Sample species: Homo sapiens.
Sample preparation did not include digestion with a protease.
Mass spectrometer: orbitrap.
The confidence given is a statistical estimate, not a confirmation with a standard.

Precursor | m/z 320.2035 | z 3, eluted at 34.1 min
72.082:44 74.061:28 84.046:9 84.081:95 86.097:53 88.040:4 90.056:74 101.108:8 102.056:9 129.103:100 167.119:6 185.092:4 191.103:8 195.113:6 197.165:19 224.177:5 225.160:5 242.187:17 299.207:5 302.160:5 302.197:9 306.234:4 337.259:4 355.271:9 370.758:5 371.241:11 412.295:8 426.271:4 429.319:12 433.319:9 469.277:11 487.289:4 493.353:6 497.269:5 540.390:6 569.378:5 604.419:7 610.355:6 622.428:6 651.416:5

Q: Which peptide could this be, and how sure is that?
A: KLLGKVETA
Assignment confidence: 0.98

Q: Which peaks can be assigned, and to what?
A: y1+ (90.06), y2+ (191.10), b2+ (242.19), b3+ (355.27), b4+ (412.30), b5+ (540.39), b2-H2O+ (224.18), b2-NH3+ (225.16), b3-H2O+ (337.26), b6-NH3+ (622.43), b8-H2O++ (426.27), a1+ (101.11), internal LGK (299.21), imm(V) (72.08), imm(T) (74.06), imm(E-H2O) (84.05), imm(K-NH3) (84.08), imm(L/I) (86.10), imm(E) (102.06)

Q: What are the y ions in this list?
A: y1 and y2.

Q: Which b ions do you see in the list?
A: b2, b3, b4 and b5.